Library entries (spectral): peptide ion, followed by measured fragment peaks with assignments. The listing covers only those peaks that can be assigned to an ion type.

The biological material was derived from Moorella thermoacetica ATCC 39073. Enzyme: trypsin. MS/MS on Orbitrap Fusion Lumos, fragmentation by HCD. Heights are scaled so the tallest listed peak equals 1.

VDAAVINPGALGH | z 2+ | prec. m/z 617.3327
110.071  0.10 imm. H
187.108  0.13 a2
213.099  0.17 y2
215.103  0.37 b2
226.119  0.12 PGA internal
242.150  0.11 AAV internal
258.109  0.20 DAA internal
286.140  0.47 b3
326.184  0.14 y3
329.182  0.15 a4
339.205  0.10 PGAL internal
357.177  0.57 b4
454.243  0.11 y5
456.247  0.13 b5
551.294  1.00 y6
665.336  0.35 y7
778.420  0.47 y8
948.518  0.12 y10
1019.576  0.09 y11
Assignment confidence: 0.99

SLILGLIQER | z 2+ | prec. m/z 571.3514
173.129  0.41 a2
175.119  0.27 y1
199.181  0.17 LI-CO internal
201.124  0.43 b2
227.175  0.09 LI internal
314.208  0.25 b3
432.221  0.11 y3
545.302  0.14 y4
658.395  0.15 y5
715.410  1.00 y6
828.493  0.73 y7
941.587  0.28 y8
Assignment confidence: 0.99

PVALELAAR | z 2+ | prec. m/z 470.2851
157.134  0.02 AL-CO internal
158.092  0.01 y1-NH3
169.134  0.53 a2
175.120  0.08 y1
185.129  0.02 AL internal
197.129  0.21 b2
229.131  0.01 y2-NH3
246.156  0.01 y2
268.166  0.15 b3
300.168  0.02 y3-NH3
314.172  0.04 ALE internal
317.193  0.03 y3
353.256  0.02 a4
381.250  0.02 b4
427.255  0.02 ALEL internal
430.278  0.11 y4
559.320  0.17 y5
672.405  0.22 y6
743.442  1.00 y7
842.510  0.29 y8
Assignment confidence: 0.99

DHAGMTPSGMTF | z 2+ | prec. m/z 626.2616
120.081  0.28 imm. F
166.087  0.65 y1
233.096  0.11 MT internal
249.124  0.17 y2-H2O
253.093  0.60 b2
267.134  0.97 y2
290.117  0.10 GMT internal
324.131  0.31 b3
373.155  0.10 PSGM internal
380.163  0.10 y3-H2O
381.152  0.27 b4
418.672  0.18 b9-H2O(2+)
474.201  0.13 PSGMT internal
484.198  0.13 a5
512.193  0.38 b5
585.247  0.10 a6
595.230  0.49 b6-H2O
613.240  0.86 b6
621.270  0.20 y6-H2O
639.281  0.18 y6
797.328  0.11 b8
836.336  0.37 b9-H2O
854.347  1.00 b9
957.393  0.22 a10
967.376  0.13 b10-H2O
985.387  0.70 b10
1068.423  0.14 b11-H2O
1086.436  0.10 b11
Assignment confidence: 0.99